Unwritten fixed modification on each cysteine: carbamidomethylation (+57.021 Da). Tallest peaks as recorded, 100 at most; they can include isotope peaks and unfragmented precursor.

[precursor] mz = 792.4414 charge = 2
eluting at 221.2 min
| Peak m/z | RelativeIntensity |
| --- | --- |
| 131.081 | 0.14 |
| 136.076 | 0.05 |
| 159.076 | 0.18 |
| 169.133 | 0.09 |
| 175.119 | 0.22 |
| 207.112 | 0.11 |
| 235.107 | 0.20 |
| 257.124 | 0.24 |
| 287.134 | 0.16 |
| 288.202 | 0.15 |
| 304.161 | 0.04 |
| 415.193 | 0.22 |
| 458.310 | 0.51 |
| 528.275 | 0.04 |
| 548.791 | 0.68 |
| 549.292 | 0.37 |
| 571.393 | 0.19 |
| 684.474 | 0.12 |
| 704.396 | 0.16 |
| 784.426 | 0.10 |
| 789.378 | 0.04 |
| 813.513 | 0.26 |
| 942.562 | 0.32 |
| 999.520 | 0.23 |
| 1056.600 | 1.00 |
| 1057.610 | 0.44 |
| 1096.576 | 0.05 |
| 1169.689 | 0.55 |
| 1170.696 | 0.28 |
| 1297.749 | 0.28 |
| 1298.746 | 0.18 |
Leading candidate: SAQQLNEQ[+0.9840]LLGLLR (confidence 99%)
Mods: deamidation on Q8
Bond coverage: 11 of 13
Protein match: Large ribosomal subunit protein uL29 (rpmC, Q88QM7)
Taxon: Pseudomonas putida
Neutral mass: 1582.868 Da
Residues the ladder does not order: S1-A2, G11-L12
Assignments: a2 at 131.081 | b2 at 159.076 | y1 at 175.119 | int. QQ at 257.124 | b3 at 287.134 | y2 at 288.202 | b4 at 415.193 | y4 at 458.310 | b5 at 528.275 | y5 at 571.393 | y6 at 684.474 | y12-H2O(2+) at 704.396 | y7 at 813.513 | y8 at 942.562 | y9 at 1056.600 | y9 M+1 at 1057.610 | y10 at 1169.689 | y10 M+1 at 1170.696 | y11 at 1297.749 | y11 M+1 at 1298.746

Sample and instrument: The analysed material came from Pseudomonas putida KT2440. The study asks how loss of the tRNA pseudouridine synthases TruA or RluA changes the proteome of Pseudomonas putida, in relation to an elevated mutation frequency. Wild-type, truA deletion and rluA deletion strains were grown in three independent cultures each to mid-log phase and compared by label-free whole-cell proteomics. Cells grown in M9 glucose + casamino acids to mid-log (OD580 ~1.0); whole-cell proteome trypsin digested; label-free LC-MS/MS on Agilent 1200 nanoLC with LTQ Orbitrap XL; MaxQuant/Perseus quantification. Digested with trypsin. Spectra from LTQ Orbitrap XL.